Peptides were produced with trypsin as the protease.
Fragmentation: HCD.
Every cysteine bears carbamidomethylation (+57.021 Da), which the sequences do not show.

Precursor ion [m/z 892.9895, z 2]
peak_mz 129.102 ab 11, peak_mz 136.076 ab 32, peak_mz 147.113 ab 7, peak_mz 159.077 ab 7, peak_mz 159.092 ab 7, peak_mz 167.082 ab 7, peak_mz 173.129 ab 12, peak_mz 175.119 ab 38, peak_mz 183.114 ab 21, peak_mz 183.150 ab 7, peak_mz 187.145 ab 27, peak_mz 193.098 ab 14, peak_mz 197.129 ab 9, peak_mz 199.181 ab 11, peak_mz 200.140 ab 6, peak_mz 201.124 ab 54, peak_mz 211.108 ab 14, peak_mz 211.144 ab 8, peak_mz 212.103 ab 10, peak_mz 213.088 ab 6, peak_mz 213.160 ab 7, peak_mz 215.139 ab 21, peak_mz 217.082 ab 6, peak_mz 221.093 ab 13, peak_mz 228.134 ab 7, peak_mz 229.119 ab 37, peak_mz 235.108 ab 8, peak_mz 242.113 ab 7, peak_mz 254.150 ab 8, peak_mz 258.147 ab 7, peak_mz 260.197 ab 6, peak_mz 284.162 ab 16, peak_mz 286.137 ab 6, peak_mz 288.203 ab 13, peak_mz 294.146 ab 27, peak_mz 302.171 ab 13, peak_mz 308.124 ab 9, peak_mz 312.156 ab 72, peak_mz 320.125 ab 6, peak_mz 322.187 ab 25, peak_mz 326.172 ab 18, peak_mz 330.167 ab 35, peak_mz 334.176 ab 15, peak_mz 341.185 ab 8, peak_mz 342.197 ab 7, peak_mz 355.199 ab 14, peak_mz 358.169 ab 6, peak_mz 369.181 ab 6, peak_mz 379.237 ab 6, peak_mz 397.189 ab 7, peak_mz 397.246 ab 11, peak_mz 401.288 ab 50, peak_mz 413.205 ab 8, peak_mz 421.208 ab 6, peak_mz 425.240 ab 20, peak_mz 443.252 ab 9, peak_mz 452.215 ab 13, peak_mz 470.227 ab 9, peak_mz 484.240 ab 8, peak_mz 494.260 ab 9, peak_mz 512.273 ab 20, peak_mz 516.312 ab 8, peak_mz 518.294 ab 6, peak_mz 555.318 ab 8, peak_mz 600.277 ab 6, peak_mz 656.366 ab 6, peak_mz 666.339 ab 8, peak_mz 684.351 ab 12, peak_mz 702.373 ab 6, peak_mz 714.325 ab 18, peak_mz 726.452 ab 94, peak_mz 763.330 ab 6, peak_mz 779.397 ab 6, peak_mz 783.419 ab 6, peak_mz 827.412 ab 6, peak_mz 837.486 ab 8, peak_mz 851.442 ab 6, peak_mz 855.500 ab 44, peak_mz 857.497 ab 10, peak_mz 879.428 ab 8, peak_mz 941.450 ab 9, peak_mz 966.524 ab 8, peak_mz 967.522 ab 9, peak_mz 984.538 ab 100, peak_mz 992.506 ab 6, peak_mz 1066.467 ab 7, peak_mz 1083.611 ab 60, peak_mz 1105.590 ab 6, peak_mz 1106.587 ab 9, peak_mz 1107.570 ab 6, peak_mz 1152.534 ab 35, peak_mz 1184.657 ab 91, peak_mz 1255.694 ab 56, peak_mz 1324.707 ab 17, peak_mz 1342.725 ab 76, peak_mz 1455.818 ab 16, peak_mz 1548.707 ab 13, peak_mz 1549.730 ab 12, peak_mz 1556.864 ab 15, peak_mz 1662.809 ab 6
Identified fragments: 175.12 y1 +R, 288.20 y2 +L, 401.29 y3 +L, 516.31 y4 +D, 726.45 y6 +PL, 855.50 y7 +E, 984.54 y8 +E, 1083.61 y9 +V, 1184.66 y10 +T, 1255.69 y11 +A, 1342.73 y12 +S, 1455.82 y13 +L, 1556.86 y14 +T, 229.12 b2 +EV, 330.17 b3 +T, 443.25 b4 +L, 702.37 b7 +SAT, 837.49 y7-H2O, 966.52 y8-H2O, 967.52 y8-NH3, 1324.71 y12-H2O, 211.11 b2-H2O, 312.16 b3-H2O, 425.24 b4-H2O, 512.27 b5-H2O, 684.35 b7-H2O, 783.42 b8-H2O, 201.12 a2, 302.17 a3, 159.08 int. SA, 183.15 int. PL-CO, 187.15 int. TL-CO, 197.13 int. TL-H2O, 211.14 int. PL, 215.14 int. TL, 326.17 int. PLD
Sequence: EVTLSATVEEPLDLLR (99%)
Formula: C78H133N19O28; Mass error: +4.3 ppm; Intensity explained: 63%; Bonds covered: 13 of 15; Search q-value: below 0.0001; Precursor neutral mass: 1783.964 Da; Residues whose order the peaks leave open: E1-V2, P11-L12